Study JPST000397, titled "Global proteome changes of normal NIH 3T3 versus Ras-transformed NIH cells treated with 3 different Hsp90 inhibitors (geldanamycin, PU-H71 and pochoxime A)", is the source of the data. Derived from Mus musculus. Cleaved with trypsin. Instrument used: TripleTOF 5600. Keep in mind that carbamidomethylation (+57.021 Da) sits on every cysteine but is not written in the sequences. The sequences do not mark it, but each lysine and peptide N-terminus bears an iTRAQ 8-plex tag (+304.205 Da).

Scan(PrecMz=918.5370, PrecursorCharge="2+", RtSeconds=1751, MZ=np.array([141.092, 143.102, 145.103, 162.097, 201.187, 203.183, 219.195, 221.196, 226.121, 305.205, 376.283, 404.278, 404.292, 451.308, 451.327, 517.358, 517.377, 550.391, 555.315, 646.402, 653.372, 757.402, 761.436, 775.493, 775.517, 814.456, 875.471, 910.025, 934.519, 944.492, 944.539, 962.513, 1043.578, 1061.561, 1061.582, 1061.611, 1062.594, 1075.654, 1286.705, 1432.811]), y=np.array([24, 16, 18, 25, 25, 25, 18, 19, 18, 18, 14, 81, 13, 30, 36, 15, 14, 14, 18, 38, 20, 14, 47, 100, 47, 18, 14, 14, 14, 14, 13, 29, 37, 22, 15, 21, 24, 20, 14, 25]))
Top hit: VLEDNSVPQVK
How sure: 0.99
Chemical formula: C67[13C]14H138N20[15N]2O25; Bond coverage: 9 of 10; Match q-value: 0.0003; From protein: Pyruvate dehydrogenase E1 component subunit beta, mitochondrial (Pdhb, Q9D051)
Assignments: 451.33 y1+, 550.39 y2+, 775.49 y4+, 1075.65 y7+, 1432.81 y10+, 404.28 b1+, 517.36 b2+, 646.40 b3+, 761.44 b4+, 875.47 b5+, 962.51 b6+, 1061.58 b7+, 1286.71 b9+, 944.49 b6-H2O+, 1043.58 b7-H2O+, 376.28 a1+, 934.52 a6+, 910.03 precursor-NH3++, 226.12 int. PQ